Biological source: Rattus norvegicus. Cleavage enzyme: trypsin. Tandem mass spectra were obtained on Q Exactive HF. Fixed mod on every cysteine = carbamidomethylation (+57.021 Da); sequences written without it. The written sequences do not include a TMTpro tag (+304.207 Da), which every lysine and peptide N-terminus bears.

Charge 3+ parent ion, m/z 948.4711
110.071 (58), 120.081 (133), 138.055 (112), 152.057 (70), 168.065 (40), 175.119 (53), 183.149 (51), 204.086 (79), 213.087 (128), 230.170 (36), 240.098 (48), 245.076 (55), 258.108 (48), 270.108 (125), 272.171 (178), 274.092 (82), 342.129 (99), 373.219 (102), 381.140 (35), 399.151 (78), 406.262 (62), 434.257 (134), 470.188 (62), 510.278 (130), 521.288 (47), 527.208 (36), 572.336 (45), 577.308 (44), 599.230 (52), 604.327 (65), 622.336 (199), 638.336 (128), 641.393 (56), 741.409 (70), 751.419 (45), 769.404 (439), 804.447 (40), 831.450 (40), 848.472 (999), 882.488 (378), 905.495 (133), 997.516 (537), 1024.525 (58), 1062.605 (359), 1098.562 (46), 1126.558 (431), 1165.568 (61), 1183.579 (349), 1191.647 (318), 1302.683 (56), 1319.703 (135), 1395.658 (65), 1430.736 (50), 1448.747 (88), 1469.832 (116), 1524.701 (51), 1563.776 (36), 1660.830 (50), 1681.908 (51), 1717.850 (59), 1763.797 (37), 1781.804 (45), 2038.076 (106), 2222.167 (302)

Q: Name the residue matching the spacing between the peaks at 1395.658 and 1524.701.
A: The gap is 129.043, which matches glutamate (E), residue mass 129.043.

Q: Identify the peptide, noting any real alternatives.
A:
  ESTFLDEGPDEQEITPLQHTPR - 99%

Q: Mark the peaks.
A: [(175.119, "y1"), (272.171, "y2"), (373.219, "y3"), (510.278, "y4"), (638.336, "y5"), (751.419, "y6"), (848.472, "y7"), (1062.605, "y9"), (1191.647, "y10"), (1319.703, "y11"), (1448.747, "y12"), (1563.776, "y13"), (1660.830, "y14"), (1717.850, "y15"), (434.257, "b1"), (521.288, "b2"), (622.336, "b3"), (769.404, "b4"), (882.488, "b5"), (997.516, "b6"), (1126.558, "b7"), (1183.579, "b8"), (1395.658, "b10"), (1524.701, "b11"), (1781.804, "b13"), (831.450, "y7-NH3"), (1302.683, "y11-NH3"), (1430.736, "y12-H2O"), (604.327, "b3-H2O"), (1165.568, "b8-H2O"), (1763.797, "b13-H2O"), (406.262, "a1"), (741.409, "a4"), (1098.562, "a7"), (213.087, "PD internal"), (240.098, "EQ-H2O internal"), (245.076, "DE internal"), (258.108, "EQ internal"), (270.108, "GPD internal"), (342.129, "PDE internal"), (399.151, "DEGP internal"), (470.188, "PDEQ internal"), (577.308, "PLQHT internal"), (599.230, "PDEQE internal"), (110.071, "imm(H)"), (120.081, "imm(F)")]

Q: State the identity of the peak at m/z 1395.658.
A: The signal at m/z 1395.658 corresponds to b10, namely the first 10 residues (ESTFLDEGPD), charge 1+.

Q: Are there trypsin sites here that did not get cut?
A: No missed sites.

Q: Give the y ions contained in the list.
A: y1, y2, y3, y4, y5, y6, y7, y9, y10, y11, y12, y13, y14 and y15.

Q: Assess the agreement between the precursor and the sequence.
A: By calculation the m/z is 948.4721, which means an error of -1.1 ppm.